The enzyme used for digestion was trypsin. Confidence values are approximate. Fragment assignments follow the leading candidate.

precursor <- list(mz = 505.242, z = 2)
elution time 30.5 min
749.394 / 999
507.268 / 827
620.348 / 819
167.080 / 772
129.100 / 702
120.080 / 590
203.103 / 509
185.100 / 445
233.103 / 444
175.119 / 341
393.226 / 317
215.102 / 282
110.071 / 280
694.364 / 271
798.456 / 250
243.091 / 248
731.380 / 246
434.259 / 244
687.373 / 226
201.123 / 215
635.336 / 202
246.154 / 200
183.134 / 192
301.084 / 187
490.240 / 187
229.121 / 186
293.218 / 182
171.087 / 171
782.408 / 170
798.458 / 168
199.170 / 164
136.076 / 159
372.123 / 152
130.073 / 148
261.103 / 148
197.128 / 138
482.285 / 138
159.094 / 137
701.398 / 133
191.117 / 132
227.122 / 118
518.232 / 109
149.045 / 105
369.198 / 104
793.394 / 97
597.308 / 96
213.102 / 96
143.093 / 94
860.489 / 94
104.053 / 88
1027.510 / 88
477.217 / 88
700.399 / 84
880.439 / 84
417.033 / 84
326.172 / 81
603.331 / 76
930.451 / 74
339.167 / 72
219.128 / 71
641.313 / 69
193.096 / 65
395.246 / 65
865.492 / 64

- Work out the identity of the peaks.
  104.053 (imm(M)), 120.080 (imm(F)), 175.119 (y1), 246.154 (y2), 372.123 (b3-H2O), 393.226 (y3), 490.240 (y4-NH3), 507.268 (y4), 603.331 (y5-NH3), 620.348 (y5), 731.380 (y6-H2O), 749.394 (y6), 880.439 (y7)

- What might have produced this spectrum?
  1. EMELNFAR: 99%